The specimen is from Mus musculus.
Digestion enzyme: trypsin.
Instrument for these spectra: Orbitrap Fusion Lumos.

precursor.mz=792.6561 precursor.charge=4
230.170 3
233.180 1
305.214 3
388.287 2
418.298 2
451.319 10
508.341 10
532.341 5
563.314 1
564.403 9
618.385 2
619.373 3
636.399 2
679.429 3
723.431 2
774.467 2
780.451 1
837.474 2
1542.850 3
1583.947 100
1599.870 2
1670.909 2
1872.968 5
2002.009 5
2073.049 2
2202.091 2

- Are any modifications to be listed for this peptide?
  Modified: yes (a TMTpro tag on the N-terminus, a TMTpro tag on K5 and a TMTpro tag on K22).

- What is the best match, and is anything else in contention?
  (+304.21)-LNPHK(+304.21)DNDGASDEAEEGGSQGK(+304.21) (0.99)

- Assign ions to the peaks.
  305.21: whole tag; 418.30: b1; 451.32: y1; 508.34: y2; 532.34: b2; 618.39: y3-H2O; 619.37: y3-NH3; 636.40: y3; 723.43: y4; 780.45: y5; 837.47: y6; 1542.85: b8; 1599.87: b9; 1670.91: b10; 1872.97: b12; 2002.01: b13; 2073.05: b14; 2202.09: b15

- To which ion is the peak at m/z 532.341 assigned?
  The peak at m/z 532.341 is b2: the first 2 residues (LN), charge 1+.